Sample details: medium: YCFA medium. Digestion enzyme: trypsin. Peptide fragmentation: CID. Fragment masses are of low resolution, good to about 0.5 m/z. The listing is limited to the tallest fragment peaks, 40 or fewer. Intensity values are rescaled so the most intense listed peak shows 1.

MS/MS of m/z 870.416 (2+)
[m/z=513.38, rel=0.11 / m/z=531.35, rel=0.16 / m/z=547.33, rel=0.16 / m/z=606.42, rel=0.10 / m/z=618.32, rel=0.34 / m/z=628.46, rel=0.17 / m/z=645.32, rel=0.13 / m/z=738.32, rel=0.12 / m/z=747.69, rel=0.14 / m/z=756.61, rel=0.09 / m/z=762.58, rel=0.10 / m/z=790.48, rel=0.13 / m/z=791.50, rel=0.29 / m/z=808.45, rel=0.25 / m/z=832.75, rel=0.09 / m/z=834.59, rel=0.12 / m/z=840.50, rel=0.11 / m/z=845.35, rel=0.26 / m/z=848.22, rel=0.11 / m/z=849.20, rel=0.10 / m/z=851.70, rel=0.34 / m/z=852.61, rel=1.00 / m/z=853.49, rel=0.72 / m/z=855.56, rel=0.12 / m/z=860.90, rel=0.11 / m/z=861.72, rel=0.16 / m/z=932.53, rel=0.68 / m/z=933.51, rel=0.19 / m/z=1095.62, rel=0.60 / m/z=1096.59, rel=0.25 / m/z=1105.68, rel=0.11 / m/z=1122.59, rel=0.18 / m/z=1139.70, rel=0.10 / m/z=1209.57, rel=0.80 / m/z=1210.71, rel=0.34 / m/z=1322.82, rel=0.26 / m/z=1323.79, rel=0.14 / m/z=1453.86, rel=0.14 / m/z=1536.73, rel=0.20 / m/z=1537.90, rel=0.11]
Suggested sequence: TGQMLNYSNIADEVGK
How sure: high, 99%
Mods: none; Formula: C73H118N20O27S; Calculated mass: 1738.8196 Da; Backbone bonds with an ion: 9 of 15; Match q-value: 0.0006; Species: Butyrivibrio fibrisolvens; Observed mass: 1738.817 Da; Residues the ladder does not order: T1-Q3, N9-I10, D12-V14, G15-K16
Peak assignments: y11 (1209.57), y9 (932.53), y10 (1095.62), y6 (618.32), y11 iso1 (1210.71), y14^2 or b7-NH3 (791.50), y8 (845.35), y12 (1322.82), b7 (808.45), y10 iso1 (1096.59), b14 (1536.73), y9 iso1 (933.51), b10 (1122.59), b6-NH3 (628.46), y5 (547.33), prec-H2O^2 (861.72), b5 (531.35), y12 iso1 (1323.79), y13 (1453.86), b6 (645.32), b7-H2O (790.48), b14 iso1 (1537.90), b5-H2O (513.38)